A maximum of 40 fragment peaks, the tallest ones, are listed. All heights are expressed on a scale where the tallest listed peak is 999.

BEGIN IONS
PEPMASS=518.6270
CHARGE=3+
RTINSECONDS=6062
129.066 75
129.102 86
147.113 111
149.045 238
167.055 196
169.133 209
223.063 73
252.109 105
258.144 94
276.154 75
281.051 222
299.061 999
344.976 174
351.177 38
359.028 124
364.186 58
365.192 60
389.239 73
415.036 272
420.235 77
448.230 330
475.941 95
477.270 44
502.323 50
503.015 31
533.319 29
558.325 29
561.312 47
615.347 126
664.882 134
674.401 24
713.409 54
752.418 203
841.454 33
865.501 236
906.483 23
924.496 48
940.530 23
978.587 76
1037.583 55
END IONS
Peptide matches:
* GAPVGGHILSYLLEK, probability 99%
PTMs: none
Elemental formula: C72H116N18O20
Monoisotopic mass: 1552.8613 Da
Precursor mass error: -1.4 ppm
Bonds covered: 11 of 14
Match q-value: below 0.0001
From protein: Unconventional myosin-Ic (MYO1C, O00159)
Protein positions: 210-224
Species: Homo sapiens
Measured neutral mass: 1552.859 Da
Fragment annotation: b2 at 129.066; y1-H2O at 129.102; y1 at 147.113; internal-GGH at 252.109; y2-H2O at 258.144; y2 at 276.154; internal-VGGH at 351.177; internal-LSY at 364.186; internal-GGHI at 365.192; y3 at 389.239; internal-PVGGH at 448.230; y13^3 at 475.941; internal-ILSY at 477.270; y4 at 502.323; y9^2 at 558.325; internal-PVGGHI at 561.312; y11^2 at 615.347; y12^2 at 664.882; y13^2 at 713.409; y6 at 752.418; y7 at 865.501; y8 at 978.587

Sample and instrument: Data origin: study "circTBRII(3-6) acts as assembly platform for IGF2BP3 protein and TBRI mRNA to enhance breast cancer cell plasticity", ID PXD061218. Sample: Homo sapiens. The sample: strain: MDA-MB-231; material: cell lysate; extract: RNA pull-down with biotinylated antisense probe, on-bead tryptic digest. Peptides were generated by digestion with trypsin. Mass spectrometer Orbitrap Exploris 480, fragmentation HCD.